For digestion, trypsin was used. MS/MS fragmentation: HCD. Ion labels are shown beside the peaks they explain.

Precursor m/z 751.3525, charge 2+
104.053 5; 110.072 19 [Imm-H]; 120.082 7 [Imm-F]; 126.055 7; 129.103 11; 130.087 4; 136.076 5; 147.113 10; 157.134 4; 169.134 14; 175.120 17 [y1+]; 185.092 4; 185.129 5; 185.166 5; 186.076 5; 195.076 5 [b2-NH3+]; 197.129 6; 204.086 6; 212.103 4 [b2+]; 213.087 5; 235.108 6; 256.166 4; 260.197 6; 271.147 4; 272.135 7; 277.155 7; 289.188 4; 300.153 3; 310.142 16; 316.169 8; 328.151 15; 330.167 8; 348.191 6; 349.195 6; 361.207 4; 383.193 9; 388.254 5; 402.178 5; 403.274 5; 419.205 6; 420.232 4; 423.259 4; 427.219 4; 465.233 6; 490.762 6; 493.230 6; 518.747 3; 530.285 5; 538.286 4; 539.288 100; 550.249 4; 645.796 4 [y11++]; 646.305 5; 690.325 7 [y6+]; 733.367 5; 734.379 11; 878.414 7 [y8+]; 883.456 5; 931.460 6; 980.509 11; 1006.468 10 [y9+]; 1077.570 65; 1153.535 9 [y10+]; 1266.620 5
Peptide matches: {"PNHFQTSAGNC(cam)LR": "good"}
Mods: carbamidomethylation on C11; Precursor error: +0.8 ppm; Intensity explained: 15%